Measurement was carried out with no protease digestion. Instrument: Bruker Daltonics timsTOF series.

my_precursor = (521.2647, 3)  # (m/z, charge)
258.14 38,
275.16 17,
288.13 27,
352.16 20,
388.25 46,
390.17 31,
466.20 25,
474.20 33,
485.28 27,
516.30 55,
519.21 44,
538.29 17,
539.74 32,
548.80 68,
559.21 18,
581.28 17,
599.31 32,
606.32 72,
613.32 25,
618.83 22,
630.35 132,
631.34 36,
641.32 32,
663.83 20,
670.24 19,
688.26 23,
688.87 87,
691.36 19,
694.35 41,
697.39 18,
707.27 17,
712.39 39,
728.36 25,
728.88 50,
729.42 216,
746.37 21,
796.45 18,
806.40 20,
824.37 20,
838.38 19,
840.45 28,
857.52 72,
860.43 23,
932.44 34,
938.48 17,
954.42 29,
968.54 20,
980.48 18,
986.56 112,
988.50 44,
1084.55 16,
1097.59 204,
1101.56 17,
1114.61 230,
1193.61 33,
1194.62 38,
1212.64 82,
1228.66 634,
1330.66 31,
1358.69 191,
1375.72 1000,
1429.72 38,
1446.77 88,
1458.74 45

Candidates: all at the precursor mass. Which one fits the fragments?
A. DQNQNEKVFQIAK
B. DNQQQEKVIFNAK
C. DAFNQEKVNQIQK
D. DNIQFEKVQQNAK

Option C: DAFNQEKVNQIQK. In terms of matched b and y ions, the counts are 1 for A, 1 for B, 10 for C and 1 for D.

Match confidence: near certain, 99%
Interpreted peaks: y2-NH3 258.14, y3 388.25, FNQ internal 390.17, FNQE internal 519.21, y9-H2O 2+ 548.80, b5-NH3 559.21, y10-NH3 2+ 606.32, y5-NH3 613.32, y5 630.35, y6-NH3 712.39, y6 729.42, y7 857.52, b8 932.44, y8-H2O 968.54, y8 986.56, y9-NH3 1097.59, y9 1114.61, y10 1228.66, y11-NH3 1358.69, y11 1375.72, y12 1446.77